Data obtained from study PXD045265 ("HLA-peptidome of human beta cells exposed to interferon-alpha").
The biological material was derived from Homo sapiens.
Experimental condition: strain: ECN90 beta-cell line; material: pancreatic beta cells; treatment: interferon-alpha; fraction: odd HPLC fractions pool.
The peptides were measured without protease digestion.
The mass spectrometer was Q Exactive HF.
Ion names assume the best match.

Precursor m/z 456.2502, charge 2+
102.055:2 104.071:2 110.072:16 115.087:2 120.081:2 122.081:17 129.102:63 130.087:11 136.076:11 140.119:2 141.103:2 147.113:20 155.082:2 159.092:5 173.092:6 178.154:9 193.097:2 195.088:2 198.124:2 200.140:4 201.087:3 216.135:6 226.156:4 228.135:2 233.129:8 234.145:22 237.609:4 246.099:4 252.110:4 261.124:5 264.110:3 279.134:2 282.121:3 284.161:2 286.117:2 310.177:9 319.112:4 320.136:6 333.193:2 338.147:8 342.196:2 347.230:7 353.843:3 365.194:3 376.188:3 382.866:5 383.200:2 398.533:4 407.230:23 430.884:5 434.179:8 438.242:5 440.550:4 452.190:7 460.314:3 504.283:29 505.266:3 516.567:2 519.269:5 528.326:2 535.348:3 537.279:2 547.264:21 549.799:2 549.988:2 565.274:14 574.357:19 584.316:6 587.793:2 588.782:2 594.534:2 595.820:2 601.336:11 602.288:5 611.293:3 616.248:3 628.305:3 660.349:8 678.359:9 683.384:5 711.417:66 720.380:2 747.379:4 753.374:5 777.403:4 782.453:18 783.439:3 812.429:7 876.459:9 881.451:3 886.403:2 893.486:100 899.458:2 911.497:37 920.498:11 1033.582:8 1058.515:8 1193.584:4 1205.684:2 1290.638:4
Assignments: 147.113 y1 +K, 234.145 y2 +S, 347.230 y3 +L, 460.314 y4 +I, 574.357 y5 +N, 711.417 y6 +H, 782.453 y7 +A, 201.087 b2 +EA, 338.147 b3 +H, 452.190 b4 +N, 565.274 b5 +I, 678.359 b6 +L, 383.200 b7(2+) +S, 129.102 y1-18, 130.087 y1-17, 216.135 y2-18, 320.136 b3-18, 434.179 b4-18, 547.264 b5-18, 660.349 b6-18, 747.379 b7-18, 102.055 a1, 173.092 a2, 537.279 a5, 911.497 parent, 365.194 int(HNI), 110.072 H immonium
Sequence: EAHNILSK - 0.99
Formula: C39H66N12O13; Monoisotopic mass: 910.4872 Da; Mass error: -1.5 ppm; Cleavages seen: 7 of 7; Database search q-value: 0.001; Source protein: RNA polymerase II subunit A C-terminal domain phosphatase SSU72 (SSU72, Q9NP77); Organism: Homo sapiens; Order taken from the database: none